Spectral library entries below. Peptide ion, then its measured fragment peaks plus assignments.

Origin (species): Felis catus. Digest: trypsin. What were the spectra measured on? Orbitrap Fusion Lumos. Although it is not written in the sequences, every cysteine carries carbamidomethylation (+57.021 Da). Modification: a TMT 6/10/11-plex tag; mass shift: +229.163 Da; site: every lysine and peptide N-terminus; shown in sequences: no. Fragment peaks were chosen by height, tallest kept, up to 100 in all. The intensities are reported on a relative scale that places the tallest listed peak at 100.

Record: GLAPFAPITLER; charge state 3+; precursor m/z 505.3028
peak_mz = 110.071, RelativeIntensity = 3
peak_mz = 120.081, RelativeIntensity = 5, ann = imm F
peak_mz = 120.840, RelativeIntensity = 1
peak_mz = 133.086, RelativeIntensity = 1
peak_mz = 140.779, RelativeIntensity = 1
peak_mz = 141.102, RelativeIntensity = 1, ann = internal-AP-CO
peak_mz = 149.044, RelativeIntensity = 1
peak_mz = 167.055, RelativeIntensity = 2
peak_mz = 169.097, RelativeIntensity = 2, ann = internal-AP
peak_mz = 175.119, RelativeIntensity = 8, ann = y(1)+
peak_mz = 177.112, RelativeIntensity = 1
peak_mz = 177.443, RelativeIntensity = 1
peak_mz = 178.237, RelativeIntensity = 7
peak_mz = 183.149, RelativeIntensity = 20, ann = internal-PI-CO
peak_mz = 187.144, RelativeIntensity = 2, ann = internal-IT-CO
peak_mz = 201.124, RelativeIntensity = 1
peak_mz = 211.144, RelativeIntensity = 6, ann = internal-PI
peak_mz = 215.139, RelativeIntensity = 3, ann = internal-IT
peak_mz = 217.133, RelativeIntensity = 2, ann = internal-PF-CO
peak_mz = 220.312, RelativeIntensity = 1
peak_mz = 220.404, RelativeIntensity = 1
peak_mz = 227.103, RelativeIntensity = 1
peak_mz = 230.170, RelativeIntensity = 14, ann = intact tag
peak_mz = 241.094, RelativeIntensity = 1
peak_mz = 245.128, RelativeIntensity = 2, ann = internal-PF
peak_mz = 269.125, RelativeIntensity = 2
peak_mz = 284.687, RelativeIntensity = 9
peak_mz = 287.134, RelativeIntensity = 2, ann = y(2)-NH3+
peak_mz = 287.192, RelativeIntensity = 5, ann = b(1)+
peak_mz = 294.182, RelativeIntensity = 3, ann = internal-PIT-H2O
peak_mz = 299.061, RelativeIntensity = 2
peak_mz = 301.058, RelativeIntensity = 1
peak_mz = 301.209, RelativeIntensity = 2
peak_mz = 304.161, RelativeIntensity = 2, ann = y(2)+
peak_mz = 312.192, RelativeIntensity = 5, ann = internal-PIT
peak_mz = 343.255, RelativeIntensity = 3
peak_mz = 355.713, RelativeIntensity = 4, ann = y(6)-H2O++
peak_mz = 364.719, RelativeIntensity = 15, ann = y(6)++
peak_mz = 372.281, RelativeIntensity = 5, ann = a(2)+
peak_mz = 376.276, RelativeIntensity = 17
peak_mz = 377.238, RelativeIntensity = 2
peak_mz = 386.260, RelativeIntensity = 11
peak_mz = 391.215, RelativeIntensity = 2
peak_mz = 400.218, RelativeIntensity = 2, ann = y(3)-NH3+
peak_mz = 400.276, RelativeIntensity = 17, ann = b(2)+
peak_mz = 406.265, RelativeIntensity = 4
peak_mz = 417.246, RelativeIntensity = 5, ann = y(3)+
peak_mz = 418.996, RelativeIntensity = 8
peak_mz = 432.727, RelativeIntensity = 1
peak_mz = 434.260, RelativeIntensity = 5
peak_mz = 441.231, RelativeIntensity = 2
peak_mz = 443.318, RelativeIntensity = 7, ann = a(3)+
peak_mz = 456.338, RelativeIntensity = 2
peak_mz = 465.526, RelativeIntensity = 2
peak_mz = 470.309, RelativeIntensity = 3
peak_mz = 471.313, RelativeIntensity = 100, ann = b(3)+
peak_mz = 474.270, RelativeIntensity = 2
peak_mz = 477.305, RelativeIntensity = 3
peak_mz = 480.287, RelativeIntensity = 2
peak_mz = 487.309, RelativeIntensity = 19
peak_mz = 489.357, RelativeIntensity = 2
peak_mz = 492.286, RelativeIntensity = 2
peak_mz = 501.267, RelativeIntensity = 2, ann = y(4)-NH3+
peak_mz = 513.335, RelativeIntensity = 2
peak_mz = 518.294, RelativeIntensity = 48, ann = y(4)+
peak_mz = 519.437, RelativeIntensity = 1
peak_mz = 529.318, RelativeIntensity = 2
peak_mz = 568.365, RelativeIntensity = 6, ann = b(4)+
peak_mz = 618.401, RelativeIntensity = 3
peak_mz = 626.420, RelativeIntensity = 2
peak_mz = 631.378, RelativeIntensity = 25, ann = y(5)+
peak_mz = 638.350, RelativeIntensity = 2
peak_mz = 639.355, RelativeIntensity = 4
peak_mz = 646.346, RelativeIntensity = 2
peak_mz = 668.414, RelativeIntensity = 2
peak_mz = 672.377, RelativeIntensity = 3
peak_mz = 684.408, RelativeIntensity = 2
peak_mz = 687.439, RelativeIntensity = 20, ann = a(5)+
peak_mz = 696.379, RelativeIntensity = 2
peak_mz = 710.420, RelativeIntensity = 3, ann = y(6)-H2O+
peak_mz = 711.406, RelativeIntensity = 3, ann = y(6)-NH3+
peak_mz = 712.381, RelativeIntensity = 1
peak_mz = 714.435, RelativeIntensity = 2
peak_mz = 715.434, RelativeIntensity = 45, ann = b(5)+
peak_mz = 728.430, RelativeIntensity = 70, ann = y(6)+
peak_mz = 730.843, RelativeIntensity = 2
peak_mz = 758.477, RelativeIntensity = 9, ann = a(6)+
peak_mz = 782.457, RelativeIntensity = 4
peak_mz = 786.471, RelativeIntensity = 19, ann = b(6)+
peak_mz = 786.548, RelativeIntensity = 1
peak_mz = 799.467, RelativeIntensity = 11, ann = y(7)+
peak_mz = 834.446, RelativeIntensity = 3
peak_mz = 881.446, RelativeIntensity = 1
peak_mz = 891.775, RelativeIntensity = 1
peak_mz = 946.536, RelativeIntensity = 5, ann = y(8)+
peak_mz = 1173.132, RelativeIntensity = 1
Reliability: near certain

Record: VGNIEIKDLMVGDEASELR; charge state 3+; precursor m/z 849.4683
peak_mz = 102.055, RelativeIntensity = 3, ann = imm E
peak_mz = 110.071, RelativeIntensity = 5
peak_mz = 116.070, RelativeIntensity = 3
peak_mz = 120.080, RelativeIntensity = 5
peak_mz = 136.075, RelativeIntensity = 3
peak_mz = 158.092, RelativeIntensity = 4, ann = y(1)-NH3+
peak_mz = 158.129, RelativeIntensity = 4
peak_mz = 175.118, RelativeIntensity = 24, ann = y(1)+
peak_mz = 175.156, RelativeIntensity = 3
peak_mz = 178.239, RelativeIntensity = 6
peak_mz = 188.159, RelativeIntensity = 5
peak_mz = 226.119, RelativeIntensity = 4
peak_mz = 230.170, RelativeIntensity = 53, ann = intact tag
peak_mz = 248.180, RelativeIntensity = 5
peak_mz = 271.176, RelativeIntensity = 5, ann = y(2)-NH3+
peak_mz = 284.124, RelativeIntensity = 3
peak_mz = 288.186, RelativeIntensity = 3
peak_mz = 288.203, RelativeIntensity = 34, ann = y(2)+
peak_mz = 301.243, RelativeIntensity = 15, ann = a(1)+
peak_mz = 329.238, RelativeIntensity = 14, ann = b(1)+
peak_mz = 376.275, RelativeIntensity = 4
peak_mz = 386.260, RelativeIntensity = 10, ann = b(2)+
peak_mz = 417.246, RelativeIntensity = 4, ann = y(3)+
peak_mz = 472.308, RelativeIntensity = 5, ann = a(3)+
peak_mz = 473.329, RelativeIntensity = 3
peak_mz = 500.303, RelativeIntensity = 16, ann = b(3)+
peak_mz = 504.278, RelativeIntensity = 3, ann = y(4)+
peak_mz = 542.765, RelativeIntensity = 2
peak_mz = 575.314, RelativeIntensity = 17, ann = y(5)+
peak_mz = 585.391, RelativeIntensity = 11, ann = a(4)+
peak_mz = 586.372, RelativeIntensity = 3, ann = internal-IKD
peak_mz = 605.792, RelativeIntensity = 3
peak_mz = 606.889, RelativeIntensity = 11, ann = b(7)++
peak_mz = 613.387, RelativeIntensity = 10, ann = b(4)+
peak_mz = 615.404, RelativeIntensity = 2
peak_mz = 628.396, RelativeIntensity = 3
peak_mz = 664.403, RelativeIntensity = 70, ann = b(8)++
peak_mz = 671.585, RelativeIntensity = 3
peak_mz = 673.812, RelativeIntensity = 3
peak_mz = 687.338, RelativeIntensity = 3
peak_mz = 704.357, RelativeIntensity = 37, ann = y(6)+
peak_mz = 714.435, RelativeIntensity = 6, ann = a(5)+
peak_mz = 720.945, RelativeIntensity = 26, ann = b(9)++
peak_mz = 742.429, RelativeIntensity = 22, ann = b(5)+
peak_mz = 765.714, RelativeIntensity = 4
peak_mz = 772.468, RelativeIntensity = 4
peak_mz = 784.343, RelativeIntensity = 3
peak_mz = 786.466, RelativeIntensity = 27, ann = b(10)++
peak_mz = 789.055, RelativeIntensity = 4
peak_mz = 810.392, RelativeIntensity = 3
peak_mz = 817.463, RelativeIntensity = 41
peak_mz = 819.389, RelativeIntensity = 5, ann = y(7)+
peak_mz = 822.004, RelativeIntensity = 2
peak_mz = 822.502, RelativeIntensity = 5
peak_mz = 836.000, RelativeIntensity = 14, ann = b(11)++
peak_mz = 843.465, RelativeIntensity = 7, ann = p-H2O+++
peak_mz = 843.796, RelativeIntensity = 18, ann = p-NH3+++
peak_mz = 846.446, RelativeIntensity = 10, ann = y(13)++
peak_mz = 855.515, RelativeIntensity = 9, ann = b(6)+
peak_mz = 864.511, RelativeIntensity = 5, ann = b(12)++
peak_mz = 876.405, RelativeIntensity = 21, ann = y(8)+
peak_mz = 902.987, RelativeIntensity = 9, ann = y(14)++
peak_mz = 922.022, RelativeIntensity = 34, ann = b(13)++
peak_mz = 967.507, RelativeIntensity = 7, ann = y(15)++
peak_mz = 972.549, RelativeIntensity = 4
peak_mz = 975.471, RelativeIntensity = 16, ann = y(9)+
peak_mz = 986.545, RelativeIntensity = 12, ann = b(14)++
peak_mz = 999.567, RelativeIntensity = 4
peak_mz = 1015.524, RelativeIntensity = 3
peak_mz = 1022.056, RelativeIntensity = 9, ann = b(15)++
peak_mz = 1024.053, RelativeIntensity = 3, ann = y(16)++
peak_mz = 1056.560, RelativeIntensity = 4
peak_mz = 1057.075, RelativeIntensity = 7, ann = b(16)-NH3++
peak_mz = 1065.576, RelativeIntensity = 8, ann = b(16)++
peak_mz = 1081.567, RelativeIntensity = 3
peak_mz = 1106.516, RelativeIntensity = 13, ann = y(10)+
peak_mz = 1109.582, RelativeIntensity = 15, ann = y(18)++
peak_mz = 1112.645, RelativeIntensity = 3
peak_mz = 1116.101, RelativeIntensity = 8
peak_mz = 1121.095, RelativeIntensity = 4, ann = b(17)-H2O++
peak_mz = 1130.103, RelativeIntensity = 18, ann = b(17)++
peak_mz = 1159.120, RelativeIntensity = 9
peak_mz = 1159.618, RelativeIntensity = 16
peak_mz = 1169.672, RelativeIntensity = 6
peak_mz = 1170.673, RelativeIntensity = 12
peak_mz = 1185.627, RelativeIntensity = 5
peak_mz = 1186.126, RelativeIntensity = 11
peak_mz = 1194.636, RelativeIntensity = 28
peak_mz = 1195.136, RelativeIntensity = 100
peak_mz = 1219.597, RelativeIntensity = 34, ann = y(11)+
peak_mz = 1243.685, RelativeIntensity = 4
peak_mz = 1334.620, RelativeIntensity = 12, ann = y(12)+
peak_mz = 1386.810, RelativeIntensity = 2
peak_mz = 1414.810, RelativeIntensity = 3
peak_mz = 1460.379, RelativeIntensity = 2
peak_mz = 1496.852, RelativeIntensity = 2
peak_mz = 1513.868, RelativeIntensity = 3
peak_mz = 1684.909, RelativeIntensity = 4
peak_mz = 1686.920, RelativeIntensity = 4
peak_mz = 1692.874, RelativeIntensity = 4
Reliability: near certain